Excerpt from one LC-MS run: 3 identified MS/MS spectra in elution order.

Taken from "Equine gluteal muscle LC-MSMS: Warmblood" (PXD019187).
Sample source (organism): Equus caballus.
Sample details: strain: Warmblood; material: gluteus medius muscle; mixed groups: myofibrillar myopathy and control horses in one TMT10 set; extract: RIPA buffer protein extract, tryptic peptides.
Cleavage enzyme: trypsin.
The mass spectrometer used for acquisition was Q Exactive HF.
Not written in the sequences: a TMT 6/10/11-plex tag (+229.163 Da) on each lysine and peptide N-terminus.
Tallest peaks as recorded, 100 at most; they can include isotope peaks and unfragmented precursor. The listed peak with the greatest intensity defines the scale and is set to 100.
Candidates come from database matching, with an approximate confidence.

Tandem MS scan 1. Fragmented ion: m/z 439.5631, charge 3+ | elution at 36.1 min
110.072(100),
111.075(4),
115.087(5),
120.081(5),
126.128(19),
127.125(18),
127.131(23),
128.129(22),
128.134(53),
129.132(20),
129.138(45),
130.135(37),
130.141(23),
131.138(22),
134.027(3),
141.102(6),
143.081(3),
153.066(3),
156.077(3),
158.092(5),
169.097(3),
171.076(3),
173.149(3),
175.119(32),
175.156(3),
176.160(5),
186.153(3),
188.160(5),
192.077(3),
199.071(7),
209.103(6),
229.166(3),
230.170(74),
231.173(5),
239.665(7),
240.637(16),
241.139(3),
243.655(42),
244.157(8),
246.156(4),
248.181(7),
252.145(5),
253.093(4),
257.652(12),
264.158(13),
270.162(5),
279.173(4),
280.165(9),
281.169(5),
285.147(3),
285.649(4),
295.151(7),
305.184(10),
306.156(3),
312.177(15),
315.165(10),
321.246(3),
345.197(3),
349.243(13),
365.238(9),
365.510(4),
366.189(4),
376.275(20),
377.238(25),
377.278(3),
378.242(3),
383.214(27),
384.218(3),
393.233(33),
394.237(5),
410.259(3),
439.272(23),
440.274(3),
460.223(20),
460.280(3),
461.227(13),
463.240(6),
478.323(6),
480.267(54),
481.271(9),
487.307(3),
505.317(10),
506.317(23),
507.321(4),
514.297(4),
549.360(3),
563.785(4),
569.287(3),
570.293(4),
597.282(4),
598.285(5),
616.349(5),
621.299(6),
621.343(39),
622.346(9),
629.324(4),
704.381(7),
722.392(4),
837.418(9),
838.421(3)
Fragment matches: Imm-H = 110.072; Imm-H iso1 = 111.075; reporter = 126.128; reporter = 127.125; reporter = 127.131; reporter = 128.129; reporter = 128.134; reporter = 129.132; reporter = 129.138; reporter = 130.135; reporter = 130.141; reporter = 131.138; internal PA-28 = 141.102; y1-17 = 158.092; internal PA = 169.097; y1 = 175.119; internal AH = 209.103; cleaved tag = 230.170; cleaved tag iso1 = 231.173; y4(2+) = 240.637; y4(2+) iso1 = 241.139; y2-17 = 295.151; internal PAH = 306.156; y2 = 312.177; a1 = 365.238; y3-17 = 366.189; y3 = 383.214; y3 iso1 = 384.218; b1 = 393.233; b1 iso1 = 394.237; y4-17 = 463.240; a2 = 478.323; y4 = 480.267; y4 iso1 = 481.271; b2 = 506.317; b2 iso1 = 507.321; b3 = 621.343; b3 iso1 = 622.346; b4-18 = 704.381; b4 = 722.392; b5 = 837.418; b5 iso1 = 838.421
Suggested sequence: YIDTDPAHR, probability 99%
Formula: C55[13C]4H90N15[15N]O18
Bond coverage: 8 of 8
Neutral mass: 1315.667 Da
Residues whose order the peaks leave open: none

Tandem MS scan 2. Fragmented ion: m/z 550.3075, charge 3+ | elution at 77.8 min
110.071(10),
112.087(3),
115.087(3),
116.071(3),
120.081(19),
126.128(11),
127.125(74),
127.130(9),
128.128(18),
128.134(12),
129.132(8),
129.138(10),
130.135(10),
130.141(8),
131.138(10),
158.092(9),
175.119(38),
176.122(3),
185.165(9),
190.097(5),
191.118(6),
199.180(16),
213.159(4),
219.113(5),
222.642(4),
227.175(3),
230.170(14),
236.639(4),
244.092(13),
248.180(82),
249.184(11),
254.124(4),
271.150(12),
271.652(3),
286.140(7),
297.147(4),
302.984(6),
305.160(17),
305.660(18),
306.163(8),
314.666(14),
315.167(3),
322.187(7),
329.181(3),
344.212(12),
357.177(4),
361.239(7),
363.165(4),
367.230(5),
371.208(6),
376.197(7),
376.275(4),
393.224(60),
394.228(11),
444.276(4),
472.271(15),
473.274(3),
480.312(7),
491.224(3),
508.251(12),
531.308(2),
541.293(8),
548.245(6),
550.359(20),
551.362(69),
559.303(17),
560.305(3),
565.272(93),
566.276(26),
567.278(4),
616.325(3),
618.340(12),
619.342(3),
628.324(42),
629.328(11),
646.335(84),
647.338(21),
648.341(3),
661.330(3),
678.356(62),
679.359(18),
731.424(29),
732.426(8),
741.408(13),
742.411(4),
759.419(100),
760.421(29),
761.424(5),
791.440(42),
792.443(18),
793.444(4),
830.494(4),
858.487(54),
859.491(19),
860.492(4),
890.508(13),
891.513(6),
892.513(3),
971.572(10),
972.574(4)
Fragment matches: Imm-R-17 = 112.087; Imm-F = 120.081; reporter = 126.128; reporter = 127.125; reporter = 127.130; reporter = 128.128; reporter = 128.134; reporter = 129.132; reporter = 129.138; reporter = 130.135; reporter = 130.141; reporter = 131.138; y1-17 = 158.092; y1 = 175.119; y1 iso1 = 176.122; internal LV-28 = 185.165; internal AF-28 = 191.118; internal LI-28 = 199.180; internal LV = 213.159; internal AF = 219.113; internal LI = 227.175; cleaved tag = 230.170; internal GDA = 244.092; internal IGD = 286.140; y2-17 = 305.160; y2-17 iso1 = 306.163; y2 = 322.187; b1 = 344.212; internal IGDA = 357.177; y3-17 = 376.197; y3 = 393.224; y3 iso1 = 394.228; a2 = 444.276; b2 = 472.271; b2 iso1 = 473.274; y4-17 = 491.224; y4 = 508.251; a3 = 531.308; b3-18 = 541.293; y5-17 = 548.245; b3 = 559.303; b3 iso1 = 560.305; y5 = 565.272; y5 iso1 = 566.276; y5 iso2 = 567.278; a4 = 618.340; a4 iso1 = 619.342; b4-18 = 628.324; b4-18 iso1 = 629.328; b4 = 646.335; b4 iso1 = 647.338; b4 iso2 = 648.341; y6-17 = 661.330; y6 = 678.356; y6 iso1 = 679.359; a5 = 731.424; a5 iso1 = 732.426; b5-18 = 741.408; b5-18 iso1 = 742.411; b5 = 759.419; b5 iso1 = 760.421; b5 iso2 = 761.424; y7 = 791.440; y7 iso1 = 792.443; y7 iso2 = 793.444; a6 = 830.494; b6 = 858.487; b6 iso1 = 859.491; b6 iso2 = 860.492; y8 = 890.508; y8 iso1 = 891.513; y8 iso2 = 892.513; b7 = 971.572; b7 iso1 = 972.574
Suggested sequence: NQSSLVLIGDAFR, probability 99%
Formula: C70[13C]4H122N19[15N]O22
Bond coverage: 12 of 12
Neutral mass: 1647.901 Da
Residues whose order the peaks leave open: none

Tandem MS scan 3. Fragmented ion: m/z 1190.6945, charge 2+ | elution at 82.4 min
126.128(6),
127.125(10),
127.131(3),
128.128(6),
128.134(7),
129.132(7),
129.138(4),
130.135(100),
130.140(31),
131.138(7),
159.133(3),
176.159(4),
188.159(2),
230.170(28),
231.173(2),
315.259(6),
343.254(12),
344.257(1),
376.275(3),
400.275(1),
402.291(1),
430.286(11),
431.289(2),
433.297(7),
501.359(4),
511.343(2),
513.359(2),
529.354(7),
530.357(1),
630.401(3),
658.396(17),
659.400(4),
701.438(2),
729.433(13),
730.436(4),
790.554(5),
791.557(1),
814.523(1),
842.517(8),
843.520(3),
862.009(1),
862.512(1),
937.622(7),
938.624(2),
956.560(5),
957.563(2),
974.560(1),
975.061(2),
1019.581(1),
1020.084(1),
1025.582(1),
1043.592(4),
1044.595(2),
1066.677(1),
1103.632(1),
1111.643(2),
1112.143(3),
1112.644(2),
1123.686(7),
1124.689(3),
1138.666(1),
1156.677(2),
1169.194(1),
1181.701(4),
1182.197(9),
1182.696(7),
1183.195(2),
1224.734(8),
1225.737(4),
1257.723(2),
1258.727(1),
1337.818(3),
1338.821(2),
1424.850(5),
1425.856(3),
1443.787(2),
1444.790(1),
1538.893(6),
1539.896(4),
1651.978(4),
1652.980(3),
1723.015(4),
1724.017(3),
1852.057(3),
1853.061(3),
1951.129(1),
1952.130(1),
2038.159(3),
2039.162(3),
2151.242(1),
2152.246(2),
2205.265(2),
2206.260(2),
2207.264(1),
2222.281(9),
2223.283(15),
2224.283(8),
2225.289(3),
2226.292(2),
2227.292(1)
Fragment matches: reporter = 126.128; reporter = 127.125; reporter = 127.131; reporter = 128.128; reporter = 128.134; reporter = 129.132; reporter = 129.138; reporter = 130.135; reporter = 130.140; reporter = 131.138; cleaved tag = 230.170; cleaved tag iso1 = 231.173; a1 = 315.259; b1 = 343.254; b1 iso1 = 344.257; y1 = 376.275; a2 = 402.291; b2 = 430.286; b2 iso1 = 431.289; y2 = 433.297; a3 = 501.359; b3-18 = 511.343; b3 = 529.354; b3 iso1 = 530.357; a4 = 630.401; b4 = 658.396; b4 iso1 = 659.400; a5 = 701.438; b5 = 729.433; b5 iso1 = 730.436; y3 = 790.554; y3 iso1 = 791.557; a6 = 814.523; b6 = 842.517; b6 iso1 = 843.520; y12(2+) = 862.009; y12(2+) iso1 = 862.512; y4 = 937.622; y4 iso1 = 938.624; b7 = 956.560; b7 iso1 = 957.563; b14(2+) = 974.560; b14(2+) iso1 = 975.061; y15(2+) = 1019.581; y15(2+) iso1 = 1020.084; b8-18 = 1025.582; b8 = 1043.592; b8 iso1 = 1044.595; y6 = 1123.686; y6 iso1 = 1124.689; b9-18 = 1138.666; b9 = 1156.677; precursor-18(2+) = 1181.701; precursor-17(2+) = 1182.197; precursor-17(2+) iso1 = 1182.696; precursor-17(2+) iso2 = 1183.195; y7 = 1224.734; y7 iso1 = 1225.737; b10 = 1257.723; b10 iso1 = 1258.727; y8 = 1337.818; y8 iso1 = 1338.821; y9 = 1424.850; y9 iso1 = 1425.856; b12 = 1443.787; b12 iso1 = 1444.790; y10 = 1538.893; y10 iso1 = 1539.896; y11 = 1651.978; y11 iso1 = 1652.980; y12 = 1723.015; y12 iso1 = 1724.017; y13 = 1852.057; y13 iso1 = 1853.061; y14 = 1951.129; y14 iso1 = 1952.130; y15 = 2038.159; y15 iso1 = 2039.162
Suggested sequence: LSVEALNSLTGEFKGK, probability 99%
Formula: C99[13C]12H185N22[15N]3O31
Bond coverage: 14 of 15
Neutral mass: 2379.374 Da
Residues whose order the peaks leave open: G11-E12